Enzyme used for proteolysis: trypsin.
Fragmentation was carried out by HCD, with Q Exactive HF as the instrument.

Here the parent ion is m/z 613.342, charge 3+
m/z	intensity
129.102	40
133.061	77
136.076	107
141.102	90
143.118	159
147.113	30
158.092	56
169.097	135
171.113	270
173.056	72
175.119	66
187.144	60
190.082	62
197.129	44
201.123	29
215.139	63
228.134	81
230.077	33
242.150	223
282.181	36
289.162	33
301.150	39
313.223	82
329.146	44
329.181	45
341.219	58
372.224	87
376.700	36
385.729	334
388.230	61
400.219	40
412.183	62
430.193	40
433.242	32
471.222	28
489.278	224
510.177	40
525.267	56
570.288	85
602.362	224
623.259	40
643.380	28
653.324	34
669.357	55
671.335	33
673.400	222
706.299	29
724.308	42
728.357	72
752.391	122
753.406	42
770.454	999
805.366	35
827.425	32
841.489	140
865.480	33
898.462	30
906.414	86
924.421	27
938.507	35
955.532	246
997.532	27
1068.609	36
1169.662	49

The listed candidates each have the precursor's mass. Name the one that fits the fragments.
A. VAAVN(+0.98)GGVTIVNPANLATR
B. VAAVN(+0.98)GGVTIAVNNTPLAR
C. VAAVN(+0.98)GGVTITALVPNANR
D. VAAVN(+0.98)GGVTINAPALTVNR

Chosen: D (VAAVN(+0.98)GGVTINAPALTVNR). A count of matched b and y ions gives 9 for A, 9 for B, 10 for C and 18 for D.

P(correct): 0.95
Ions assigned: 770.45 -> y7, 385.73 -> y7^2, 171.11 -> b2, 955.53 -> y9, 489.28 -> y4, 602.36 -> y5, 242.15 -> b3, 673.40 -> y6, 143.12 -> a2, 841.49 -> y8, 169.10 -> int. AP, 752.39 -> b9-H2O, 141.10 -> int. AP-CO, 570.29 -> b7, 313.22 -> a4, 228.13 -> int. IN, 173.06 -> int. N(+0.98)G, 175.12 -> y1, 215.14 -> int. TI, 388.23 -> y3, 187.14 -> int. TI-CO, 341.22 -> b4, 158.09 -> y1-NH3, 669.36 -> b8, 1169.66 -> y11, 329.18 -> int. TIN, 329.15 -> int. VN(+0.98)GG, 197.13 -> int. TI-H2O, 400.22 -> int. TINA, 282.18 -> int. PAL, 1068.61 -> y10, 938.51 -> y9-NH3, 230.08 -> int. N(+0.98)GG, 289.16 -> y2, 865.48 -> b10-H2O, 201.12 -> int. VT, 997.53 -> b11